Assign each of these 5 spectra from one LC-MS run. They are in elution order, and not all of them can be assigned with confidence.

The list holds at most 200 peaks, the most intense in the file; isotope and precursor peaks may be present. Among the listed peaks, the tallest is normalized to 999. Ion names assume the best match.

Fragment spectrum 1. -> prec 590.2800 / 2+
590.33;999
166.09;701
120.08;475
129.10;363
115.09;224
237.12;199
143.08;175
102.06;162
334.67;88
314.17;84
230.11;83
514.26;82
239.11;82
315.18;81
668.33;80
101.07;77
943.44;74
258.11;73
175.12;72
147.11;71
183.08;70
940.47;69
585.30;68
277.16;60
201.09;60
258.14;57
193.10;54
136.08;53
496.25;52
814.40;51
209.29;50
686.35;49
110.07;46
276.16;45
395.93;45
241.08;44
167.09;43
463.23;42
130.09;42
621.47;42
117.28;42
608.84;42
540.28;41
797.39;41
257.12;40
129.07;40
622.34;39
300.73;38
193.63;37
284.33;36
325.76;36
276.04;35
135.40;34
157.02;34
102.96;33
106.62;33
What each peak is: 166.09 y1, 237.12 y2, 143.08 b2, 257.12 b3, 514.26 b5, 585.30 b6, 686.35 b7, 814.40 b8, 943.44 b9, 239.11 b3-H2O, 496.25 b5-H2O, 668.33 b7-H2O, 334.67 b7-H2O++, 797.39 b8-NH3, 463.23 b9-H2O++, 115.09 a2, 183.08 internal EA-H2O, 201.09 internal EA, 230.11 internal TQ, 258.11 internal QE, 258.14 internal KE, 101.07 immonium Q, 102.06 immonium E, 120.08 immonium F
Candidate: AANKEATQEAF
ID confidence: firm
Calculated mass: 1178.5568 Da
Precursor error: -9.6 ppm
Cleavages seen: 8 of 10
From protein: Fructose-bisphosphate aldolase B (ALDOB, P05062)
Precursor neutral mass: 1178.545 Da
Order taken from the database: K4-E5

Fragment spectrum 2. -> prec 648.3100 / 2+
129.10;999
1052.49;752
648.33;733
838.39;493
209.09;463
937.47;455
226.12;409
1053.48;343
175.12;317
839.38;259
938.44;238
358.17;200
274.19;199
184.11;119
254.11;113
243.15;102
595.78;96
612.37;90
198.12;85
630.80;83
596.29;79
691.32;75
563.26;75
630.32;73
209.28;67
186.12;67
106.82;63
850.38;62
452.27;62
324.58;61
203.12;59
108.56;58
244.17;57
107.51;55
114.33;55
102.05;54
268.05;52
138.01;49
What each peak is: 175.12 y1, 274.19 y2, 563.26 y4, 691.32 y5, 838.39 y6, 1052.49 y8, 243.15 b2, 358.17 b3, 226.12 b2-NH3, 102.05 immonium E
Candidate: NKDVFQC[Carbamidomethyl]EVR at M+1
ID confidence: good
Calculated mass: 1293.6136 Da
Cleavages seen: 7 of 9
From protein: Glia-derived nexin (SERPINE2, P07093)
Precursor neutral mass: 1294.605 Da (M+1 peak)
Order taken from the database: N1-K2, C7-E8

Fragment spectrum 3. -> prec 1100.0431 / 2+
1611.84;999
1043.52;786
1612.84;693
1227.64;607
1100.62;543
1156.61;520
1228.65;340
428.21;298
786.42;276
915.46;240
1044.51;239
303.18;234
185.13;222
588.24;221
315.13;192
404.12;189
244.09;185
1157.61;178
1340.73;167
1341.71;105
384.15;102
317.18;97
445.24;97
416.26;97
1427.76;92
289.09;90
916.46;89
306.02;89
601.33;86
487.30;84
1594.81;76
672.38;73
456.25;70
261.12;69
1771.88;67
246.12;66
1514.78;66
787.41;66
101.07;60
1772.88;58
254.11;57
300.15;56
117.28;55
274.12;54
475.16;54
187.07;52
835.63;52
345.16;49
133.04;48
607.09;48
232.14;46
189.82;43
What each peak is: no assignments
Candidate: none found
Precursor neutral mass: 2198.072 Da

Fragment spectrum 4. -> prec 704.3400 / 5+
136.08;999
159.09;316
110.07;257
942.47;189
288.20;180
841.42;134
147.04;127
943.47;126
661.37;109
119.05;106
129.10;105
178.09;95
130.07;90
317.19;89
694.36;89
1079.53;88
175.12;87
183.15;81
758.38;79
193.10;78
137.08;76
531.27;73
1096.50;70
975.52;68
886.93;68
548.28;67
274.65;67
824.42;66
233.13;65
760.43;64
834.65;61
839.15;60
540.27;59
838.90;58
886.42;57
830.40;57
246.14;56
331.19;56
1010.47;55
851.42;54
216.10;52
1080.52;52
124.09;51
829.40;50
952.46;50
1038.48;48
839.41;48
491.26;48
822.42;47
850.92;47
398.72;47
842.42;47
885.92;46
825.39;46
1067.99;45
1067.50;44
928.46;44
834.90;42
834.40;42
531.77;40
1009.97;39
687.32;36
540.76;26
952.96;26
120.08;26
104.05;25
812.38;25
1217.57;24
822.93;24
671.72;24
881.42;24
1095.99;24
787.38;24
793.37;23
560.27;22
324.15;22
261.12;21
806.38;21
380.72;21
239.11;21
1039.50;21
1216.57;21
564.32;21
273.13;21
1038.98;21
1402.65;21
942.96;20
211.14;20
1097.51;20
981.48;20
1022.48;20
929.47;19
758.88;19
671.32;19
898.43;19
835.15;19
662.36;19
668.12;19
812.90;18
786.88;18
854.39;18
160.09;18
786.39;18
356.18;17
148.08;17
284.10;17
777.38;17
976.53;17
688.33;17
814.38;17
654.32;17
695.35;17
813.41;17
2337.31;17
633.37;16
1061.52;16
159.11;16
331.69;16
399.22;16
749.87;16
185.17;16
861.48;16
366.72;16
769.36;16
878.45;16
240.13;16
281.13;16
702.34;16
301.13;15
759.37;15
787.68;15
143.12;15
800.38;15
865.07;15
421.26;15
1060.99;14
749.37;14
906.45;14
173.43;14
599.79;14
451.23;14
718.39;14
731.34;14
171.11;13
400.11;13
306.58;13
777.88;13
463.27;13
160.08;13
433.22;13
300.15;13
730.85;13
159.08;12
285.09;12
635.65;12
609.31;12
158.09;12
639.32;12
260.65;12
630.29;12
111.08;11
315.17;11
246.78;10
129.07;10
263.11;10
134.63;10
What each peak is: 548.28 y4, 274.65 y4++, 356.18 y5++, 981.48 y26+++, 1010.47 y27+++, 777.38 b7, 834.40 b8, 758.38 b14++, 1402.65 b26++, 129.10 y1-H2O, 531.27 y4-NH3, 433.22 y7-H2O++, 702.34 b6-H2O, 759.37 b7-H2O, 749.37 b14-H2O++, 806.38 b15-NH3++, 104.05 immonium M, 110.07 immonium H, 120.08 immonium F, 136.08 immonium Y, 111.08 immonium H iso1, 137.08 immonium Y iso1, 749.87 b14-H2O++ iso1, 758.88 b14++ iso1
Candidate: VEEKSFGGSHVMQVIYTDDAGRPQTAYLQC[Carbamidomethyl]K at M+3
ID confidence: speculative
Next best: VEEKSFGGSHVMQVIYTDDAGRPQ[Deamidated]TAYLQC[Carbamidomethyl]K at M+2 - speculative
A deamidated peptide is hard to tell from a heavier isotope of the unmodified one.
Precursor neutral mass: 3516.664 Da (M+3 peak)

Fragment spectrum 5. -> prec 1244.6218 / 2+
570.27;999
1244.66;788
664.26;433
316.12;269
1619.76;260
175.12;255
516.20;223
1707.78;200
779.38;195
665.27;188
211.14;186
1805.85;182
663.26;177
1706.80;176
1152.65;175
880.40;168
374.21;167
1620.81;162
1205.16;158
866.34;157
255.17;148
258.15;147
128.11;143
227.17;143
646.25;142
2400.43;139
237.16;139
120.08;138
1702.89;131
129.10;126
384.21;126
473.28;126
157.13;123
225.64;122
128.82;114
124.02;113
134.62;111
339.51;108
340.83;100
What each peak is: 175.12 y1, 880.40 y8, 1619.76 y15, 1706.80 y16, 1805.85 y17, 255.17 b2, 384.21 b3, 570.27 b5, 237.16 b2-H2O, 128.11 a1, 227.17 a2
Candidate: [Acetyl]-LVEEGIVSPSDLDLVMSEGLGMR
ID confidence: speculative
Precursor neutral mass: 2487.229 Da

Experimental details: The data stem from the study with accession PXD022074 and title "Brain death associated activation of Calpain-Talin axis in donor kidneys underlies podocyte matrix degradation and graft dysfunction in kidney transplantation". The biological source of the sample is Homo sapiens. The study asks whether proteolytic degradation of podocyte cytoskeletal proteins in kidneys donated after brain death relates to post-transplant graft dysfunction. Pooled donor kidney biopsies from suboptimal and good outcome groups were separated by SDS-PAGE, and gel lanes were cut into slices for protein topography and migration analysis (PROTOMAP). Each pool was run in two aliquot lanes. Recorded for this sample: run type: fraction series; material: kidney cortex biopsy, pooled; fraction: gel slice 15. Protease for the digest: trypsin. Instrument = Q Exactive HF.